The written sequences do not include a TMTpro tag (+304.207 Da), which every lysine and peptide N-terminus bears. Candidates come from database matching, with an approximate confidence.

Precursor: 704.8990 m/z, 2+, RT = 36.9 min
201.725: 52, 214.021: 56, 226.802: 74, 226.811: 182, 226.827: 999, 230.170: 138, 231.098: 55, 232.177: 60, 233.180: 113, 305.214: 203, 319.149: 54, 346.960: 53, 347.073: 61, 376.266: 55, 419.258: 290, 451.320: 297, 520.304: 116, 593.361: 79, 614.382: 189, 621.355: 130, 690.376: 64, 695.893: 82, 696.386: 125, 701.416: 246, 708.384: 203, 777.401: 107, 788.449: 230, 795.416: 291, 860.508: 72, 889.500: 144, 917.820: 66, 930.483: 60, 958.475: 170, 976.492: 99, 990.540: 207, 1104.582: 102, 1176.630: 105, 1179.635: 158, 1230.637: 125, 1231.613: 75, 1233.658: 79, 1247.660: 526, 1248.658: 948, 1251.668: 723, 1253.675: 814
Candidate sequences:
- NTTSSYK	0.99
PTMs: only the fixed ones
Chemical formula: C49[13C]14H103N11[15N]4O20
Explained intensity: 36%
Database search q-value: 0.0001
Protein: CUB domain-containing protein (Bd1247, Q6MNK4)
Ions assigned: 305.214 intact tag; 419.258 b1; 451.320 y1; 520.304 b2; 593.361 a3; 614.382 y2; 621.355 b3; 690.376 b4-H2O; 695.893 prec-H2O^2; 696.386 prec-NH3^2; 701.416 y3; 708.384 b4; 777.401 b5-H2O; 788.449 y4; 795.416 b5; 889.500 y5; 930.483 a6; 958.475 b6; 990.540 y6

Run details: The sample under study is from Bdellovibrio bacteriovorus HD100. Recorded for this sample: strain: HD100 and K-12 MG1655; material: cell pellet; genotype: wild type; medium: Ca/HEPES buffer. Proteolysis: trypsin. The experiment used Orbitrap Fusion Lumos as its mass spectrometer.